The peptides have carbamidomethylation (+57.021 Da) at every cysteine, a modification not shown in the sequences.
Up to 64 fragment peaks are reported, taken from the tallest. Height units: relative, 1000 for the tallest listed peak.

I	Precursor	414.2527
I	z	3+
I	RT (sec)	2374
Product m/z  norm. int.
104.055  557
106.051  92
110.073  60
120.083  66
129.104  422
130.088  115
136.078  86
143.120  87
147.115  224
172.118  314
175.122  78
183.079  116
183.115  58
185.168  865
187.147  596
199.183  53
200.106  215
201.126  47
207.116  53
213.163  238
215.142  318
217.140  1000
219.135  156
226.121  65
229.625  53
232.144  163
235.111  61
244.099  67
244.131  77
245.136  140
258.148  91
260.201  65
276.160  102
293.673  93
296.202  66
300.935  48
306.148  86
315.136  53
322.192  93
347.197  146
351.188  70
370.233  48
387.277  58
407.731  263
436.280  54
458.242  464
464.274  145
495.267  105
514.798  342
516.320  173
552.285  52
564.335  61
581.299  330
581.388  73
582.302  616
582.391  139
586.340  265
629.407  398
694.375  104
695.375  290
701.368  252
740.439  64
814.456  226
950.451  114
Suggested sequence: IVTLLDKPEGR 0.50; else LVTLLDKPEGR 0.50
The sequence fits with Ile and with Leu.
Assignments (top candidate): [(175.12, "y(1)+"), (185.17, "a(2)+"), (213.16, "b(2)+"), (229.63, "y(4)++"), (232.14, "y(2)+"), (293.67, "y(5)++"), (296.20, "b(3)-H2O+"), (351.19, "y(6)++"), (407.73, "y(7)++"), (458.24, "y(4)+"), (464.27, "y(8)++"), (514.80, "y(9)++"), (564.34, "y(10)++"), (586.34, "y(5)+"), (701.37, "y(6)+"), (814.46, "y(7)+")]

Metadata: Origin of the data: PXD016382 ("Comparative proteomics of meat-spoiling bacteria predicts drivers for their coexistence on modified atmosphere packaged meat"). Protease used: trypsin. The mass spectrometer used was Q Exactive HF-X, with HCD as the fragmentation method.